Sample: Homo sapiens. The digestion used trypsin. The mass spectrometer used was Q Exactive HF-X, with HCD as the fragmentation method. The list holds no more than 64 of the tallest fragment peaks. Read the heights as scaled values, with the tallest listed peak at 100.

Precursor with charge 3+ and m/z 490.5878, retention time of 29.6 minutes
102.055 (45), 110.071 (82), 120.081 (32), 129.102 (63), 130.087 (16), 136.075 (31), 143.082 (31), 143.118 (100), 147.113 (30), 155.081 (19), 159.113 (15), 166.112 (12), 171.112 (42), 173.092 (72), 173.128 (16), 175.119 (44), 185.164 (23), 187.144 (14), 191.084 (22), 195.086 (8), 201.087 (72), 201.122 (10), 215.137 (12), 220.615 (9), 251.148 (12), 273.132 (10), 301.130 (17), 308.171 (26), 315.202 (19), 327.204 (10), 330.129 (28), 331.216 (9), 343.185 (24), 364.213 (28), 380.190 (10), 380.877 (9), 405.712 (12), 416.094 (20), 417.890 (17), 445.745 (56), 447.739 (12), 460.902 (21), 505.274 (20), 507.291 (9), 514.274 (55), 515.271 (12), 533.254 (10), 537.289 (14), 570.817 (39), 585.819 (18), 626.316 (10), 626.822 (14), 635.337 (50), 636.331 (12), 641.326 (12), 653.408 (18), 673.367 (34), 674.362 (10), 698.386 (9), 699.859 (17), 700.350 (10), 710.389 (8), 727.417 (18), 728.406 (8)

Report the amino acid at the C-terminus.
Arginine (R).

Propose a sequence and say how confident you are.
AEELHYPLGERR
Match probability: 0.99

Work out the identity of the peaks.
102.055 imm(E), 110.071 imm(H), 136.075 imm(Y), 143.118 int(LG-CO), 166.112 y2++, 171.112 int(LG), 173.092 a2, 175.119 y1, 201.087 b2, 251.148 int(LH), 273.132 int(HY-CO), 301.130 int(HY), 330.129 b3, 331.216 y2, 364.213 y6++, 380.190 int(ELH), 380.877 y9+++, 445.745 y7++, 505.274 y8-H2O++, 514.274 y8++, 570.817 y9++, 626.822 y10-NH3++, 635.337 y10++, 699.859 y11++, 710.389 y6-NH3, 727.417 y6